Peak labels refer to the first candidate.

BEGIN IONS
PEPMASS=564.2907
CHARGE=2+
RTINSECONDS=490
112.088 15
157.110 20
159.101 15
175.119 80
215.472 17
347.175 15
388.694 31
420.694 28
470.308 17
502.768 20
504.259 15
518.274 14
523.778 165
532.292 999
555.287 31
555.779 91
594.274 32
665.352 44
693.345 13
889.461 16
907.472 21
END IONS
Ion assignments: y1 +R at 175.119, b5 at 594.274, b6 +V at 693.345, b6^2 at 347.175, b7^2 +M(+15.99) at 420.694, y1-18 at 157.110, y4-64 at 470.308, y8-64 at 907.472, b8-64 at 889.461, a6 at 665.352, p-64^2 at 532.292, p-18^2 at 555.287, p-17^2 at 555.779, imm(R-17) at 112.088
Putative IDs:
1) RGNHEVM(+15.99)IR (prob. 99%)
Modifications: oxidation on M7
Calculated monoisotopic mass: 1126.5666 Da
Error: +0.3 ppm
Share of listed intensity explained: 84%
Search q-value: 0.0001
Source protein: Aconitate hydratase A (acnA, Q0RP21)
Protein positions: 751-759
Neutral mass: 1126.567 Da

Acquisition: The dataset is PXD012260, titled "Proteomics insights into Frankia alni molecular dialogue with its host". The sample was sourced from Frankia alni ACN14a. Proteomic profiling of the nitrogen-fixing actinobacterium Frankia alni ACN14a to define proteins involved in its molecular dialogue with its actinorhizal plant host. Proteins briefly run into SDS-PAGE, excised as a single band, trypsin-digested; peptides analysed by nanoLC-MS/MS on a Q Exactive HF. Recorded for this sample: strain: ACN14a. Enzymatic digestion was performed using trypsin.